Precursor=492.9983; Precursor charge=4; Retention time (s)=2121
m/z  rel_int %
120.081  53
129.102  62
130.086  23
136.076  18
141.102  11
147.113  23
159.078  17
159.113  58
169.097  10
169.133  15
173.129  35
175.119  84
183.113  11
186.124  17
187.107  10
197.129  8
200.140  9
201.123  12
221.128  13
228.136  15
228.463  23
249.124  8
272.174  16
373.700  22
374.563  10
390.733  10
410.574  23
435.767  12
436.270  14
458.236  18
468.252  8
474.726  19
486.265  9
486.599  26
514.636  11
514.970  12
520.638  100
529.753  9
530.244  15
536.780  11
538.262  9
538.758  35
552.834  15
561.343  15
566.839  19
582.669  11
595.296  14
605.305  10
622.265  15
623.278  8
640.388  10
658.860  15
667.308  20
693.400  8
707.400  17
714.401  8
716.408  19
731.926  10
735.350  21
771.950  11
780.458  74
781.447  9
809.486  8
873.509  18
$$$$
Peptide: SLHEAELLQSDERASQR (confidence 99%)
Modified residues: none; Calculated mass: 1967.9661 Da; Precursor error: -1.0 ppm; Share of listed intensity explained: 22%; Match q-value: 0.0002; Stretches of unproven order: S1-L2, H3-A5, S10-D11, E12-Q16
What each peak is:
  173.13 a2
  175.12 y1
  183.11 b2-H2O
  201.12 b2
  373.70 y6++
  474.73 y8++
  529.75 y9-H2O++
  530.24 y9-NH3++
  538.26 b5
  538.76 y9++
  595.30 y10++
  667.31 b6

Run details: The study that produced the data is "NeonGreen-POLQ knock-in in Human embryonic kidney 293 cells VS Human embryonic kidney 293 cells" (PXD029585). Organism: Homo sapiens. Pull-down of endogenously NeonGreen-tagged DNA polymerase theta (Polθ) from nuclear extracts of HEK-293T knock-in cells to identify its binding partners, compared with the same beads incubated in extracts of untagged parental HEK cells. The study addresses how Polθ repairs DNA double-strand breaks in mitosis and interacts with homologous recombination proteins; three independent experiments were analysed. Sample conditions: strain: HEK-293T; material: nuclear extract; extract: mNeonGreen-Trap immunoprecipitation. Proteolysis was carried out with trypsin. Which instrument and fragmentation? Orbitrap Exploris 480 and HCD.